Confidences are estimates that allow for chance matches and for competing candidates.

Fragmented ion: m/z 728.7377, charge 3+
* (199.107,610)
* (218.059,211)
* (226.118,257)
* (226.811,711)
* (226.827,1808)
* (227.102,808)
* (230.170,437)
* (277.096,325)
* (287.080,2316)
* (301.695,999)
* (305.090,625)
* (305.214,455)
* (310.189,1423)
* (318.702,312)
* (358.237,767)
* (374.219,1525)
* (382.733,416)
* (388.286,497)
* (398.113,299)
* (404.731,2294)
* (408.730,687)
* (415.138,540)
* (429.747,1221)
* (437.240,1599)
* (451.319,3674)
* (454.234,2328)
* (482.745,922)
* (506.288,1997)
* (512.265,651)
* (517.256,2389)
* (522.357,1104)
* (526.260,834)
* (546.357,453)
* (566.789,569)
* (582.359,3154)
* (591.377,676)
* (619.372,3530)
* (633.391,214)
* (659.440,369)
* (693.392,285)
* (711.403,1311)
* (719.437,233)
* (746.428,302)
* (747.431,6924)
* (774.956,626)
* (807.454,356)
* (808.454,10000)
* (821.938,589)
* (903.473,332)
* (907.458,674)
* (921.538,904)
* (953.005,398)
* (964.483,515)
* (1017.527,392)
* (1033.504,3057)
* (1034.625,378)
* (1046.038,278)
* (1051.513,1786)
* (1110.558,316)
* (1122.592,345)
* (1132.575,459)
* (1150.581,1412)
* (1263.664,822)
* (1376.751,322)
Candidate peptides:
1. (+304.21)-SNIQC(+57.02)GSVLLPEMK(+304.21) (confidence 0.99)
PTMs: a TMTpro tag on the N-terminus, carbamidomethylation on C5 and a TMTpro tag on K14 | Chemical formula: C82[13C]14H164N20[15N]4O28S2 | Calculated monoisotopic mass: 2183.1939 Da | Share of listed intensity explained: 65% | Precursor neutral mass: 2183.191 Da | Order not shown by the fragments: S1-N2
Annotation: y1+ 451.319, y2+ 582.359, y3+ 711.403, y4+ 808.454, y4++ 404.731, y5+ 921.538, y6+ 1034.625, b2+ 506.288, b3+ 619.372, b4+ 747.431, b5+ 907.458, b6+ 964.483, b7+ 1051.513, b8+ 1150.581, b9+ 1263.664, b10+ 1376.751, y3-H2O+ 693.392, b7-H2O+ 1033.504, b8-H2O+ 1132.575, a3+ 591.377, a4+ 719.437, a8+ 1122.592, int PE-CO 199.107, int C(+57.02)G 218.059, int PE 227.102, int C(+57.02)GS-H2O 287.080, int C(+57.02)GS 305.090, whole tag 305.214

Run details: Digested with trypsin. Spectrometer: Orbitrap Fusion Lumos.